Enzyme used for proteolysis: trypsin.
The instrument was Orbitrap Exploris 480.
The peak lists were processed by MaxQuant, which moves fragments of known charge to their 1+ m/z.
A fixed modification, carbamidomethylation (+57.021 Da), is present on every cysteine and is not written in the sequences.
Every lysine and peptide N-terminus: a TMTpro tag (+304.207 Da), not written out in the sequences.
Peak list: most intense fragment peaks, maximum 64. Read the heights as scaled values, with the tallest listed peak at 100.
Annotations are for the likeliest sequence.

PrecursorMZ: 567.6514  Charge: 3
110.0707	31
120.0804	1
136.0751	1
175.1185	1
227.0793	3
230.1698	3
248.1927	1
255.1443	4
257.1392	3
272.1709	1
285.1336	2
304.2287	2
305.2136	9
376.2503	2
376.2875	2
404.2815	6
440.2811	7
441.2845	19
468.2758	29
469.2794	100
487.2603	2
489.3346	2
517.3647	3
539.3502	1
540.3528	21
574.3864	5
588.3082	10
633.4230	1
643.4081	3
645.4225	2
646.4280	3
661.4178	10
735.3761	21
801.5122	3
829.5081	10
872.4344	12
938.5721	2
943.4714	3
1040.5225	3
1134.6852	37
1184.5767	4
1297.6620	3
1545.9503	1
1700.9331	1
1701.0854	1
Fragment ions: 175.12 [y1]; 272.17 [y2]; 487.26 [y4]; 588.31 [y5]; 735.38 [y6]; 872.43 [y7]; 943.47 [y8]; 1040.52 [y9]; 1184.58 [y11]; 1297.66 [y12]; 404.28 [b1]; 517.36 [b2]; 574.39 [b3]; 661.42 [b4]; 829.51 [b6]; 255.14 [y2-NH3]; 643.41 [b4-H2O]; 376.29 [a1]; 633.42 [a4]; 801.51 [a6]; 1700.93 [precursor]; 110.07 [imm(H)]; 120.08 [imm(F)]; 305.21 [tag ion]
Candidates: {"VIGSPAHFTSQPR": "99%"}
Chemical formula: C70[13C]7H122N20[15N]2O21
Calculated mass: 1699.9330 Da
Bond coverage: 11 of 12
Order taken from the database: S10-Q11